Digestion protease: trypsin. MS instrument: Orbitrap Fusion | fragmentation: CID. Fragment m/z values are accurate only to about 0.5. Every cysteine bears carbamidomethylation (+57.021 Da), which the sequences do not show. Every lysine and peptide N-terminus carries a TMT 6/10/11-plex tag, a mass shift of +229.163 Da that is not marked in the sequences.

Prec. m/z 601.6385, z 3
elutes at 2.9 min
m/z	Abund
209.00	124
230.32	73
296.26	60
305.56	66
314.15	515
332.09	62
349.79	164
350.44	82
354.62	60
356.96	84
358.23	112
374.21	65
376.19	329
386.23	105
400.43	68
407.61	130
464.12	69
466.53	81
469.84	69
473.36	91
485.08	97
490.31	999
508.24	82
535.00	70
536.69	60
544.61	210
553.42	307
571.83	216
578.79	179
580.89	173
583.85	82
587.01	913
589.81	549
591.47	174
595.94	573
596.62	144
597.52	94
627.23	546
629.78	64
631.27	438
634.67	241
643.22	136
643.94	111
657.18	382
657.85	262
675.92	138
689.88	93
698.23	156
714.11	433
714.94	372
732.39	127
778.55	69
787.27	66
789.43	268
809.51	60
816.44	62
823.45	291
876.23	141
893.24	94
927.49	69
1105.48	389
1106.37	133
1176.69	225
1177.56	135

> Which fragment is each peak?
{"376.19": "y1 +K", "490.31": "y2 +N", "627.23": "y3 +H", "314.15": "y3++", "698.23": "y4 +A", "349.79": "y4++", "927.49": "y6 +ND", "464.12": "y6++", "508.24": "y7++ +S", "536.69": "y8++ +G", "587.01": "y9++ +T", "631.27": "b4", "732.39": "b5 +T", "789.43": "b6 +G", "876.23": "b7 +S", "1105.48": "b9 +ND", "553.42": "b9++", "1176.69": "b10 +A", "657.18": "b11++ +H", "714.11": "b12++ +N", "473.36": "y2-NH3", "595.94": "precursor-H2O+++", "1106.37": "b9 iso1", "1177.56": "b10 iso1"}

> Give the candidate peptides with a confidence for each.
QASDTGSNDAHNK (near certain, 99%)

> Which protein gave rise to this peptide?
Calpastatin (CAST, P20810), residues 69 to 81.

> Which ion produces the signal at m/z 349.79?
The peak at m/z 349.79 comes from y4++, that is, the last 4 residues (AHNK), charge 2+.